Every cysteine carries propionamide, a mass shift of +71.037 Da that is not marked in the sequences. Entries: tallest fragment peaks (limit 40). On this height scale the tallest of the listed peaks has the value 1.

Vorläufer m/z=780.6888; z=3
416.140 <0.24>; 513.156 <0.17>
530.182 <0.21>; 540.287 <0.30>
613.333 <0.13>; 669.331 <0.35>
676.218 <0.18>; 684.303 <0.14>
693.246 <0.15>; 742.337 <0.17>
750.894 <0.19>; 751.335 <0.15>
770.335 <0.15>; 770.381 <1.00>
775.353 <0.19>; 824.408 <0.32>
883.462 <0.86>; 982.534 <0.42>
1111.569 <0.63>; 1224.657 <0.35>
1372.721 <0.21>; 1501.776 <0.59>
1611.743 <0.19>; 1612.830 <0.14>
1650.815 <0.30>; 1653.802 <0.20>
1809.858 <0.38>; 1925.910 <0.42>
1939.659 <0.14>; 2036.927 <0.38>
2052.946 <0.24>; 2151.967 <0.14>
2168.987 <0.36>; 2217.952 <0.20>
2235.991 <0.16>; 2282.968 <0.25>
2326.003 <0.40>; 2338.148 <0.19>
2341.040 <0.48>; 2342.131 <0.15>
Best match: NGDENYM[+15.9949]EFLEVLTEHLDR
Certainty: secure, 99%
Mass error: +3.0 ppm; Organism: Homo sapiens; Order not fixed by the main ion series: N1-G2, D3-E4, E8-F9, H16-R19
Fragment matches: [(416.140, "b4"), (513.156, "b5-NH3"), (530.182, "b5"), (540.287, "y4"), (669.331, "y5"), (676.218, "b6-NH3"), (693.246, "b6"), (750.894, "y12^2+"), (770.381, "y6"), (824.408, "y13^2+"), (883.462, "y7"), (982.534, "y8"), (1111.569, "y9"), (1224.657, "y10"), (2036.927, "y16-NH3"), (2151.967, "y17-NH3"), (2168.987, "y17")]

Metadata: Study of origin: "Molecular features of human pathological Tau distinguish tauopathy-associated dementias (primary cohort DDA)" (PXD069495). The material is from Homo sapiens. Proteolysis was carried out with trypsin. MS used: timsTOF Pro.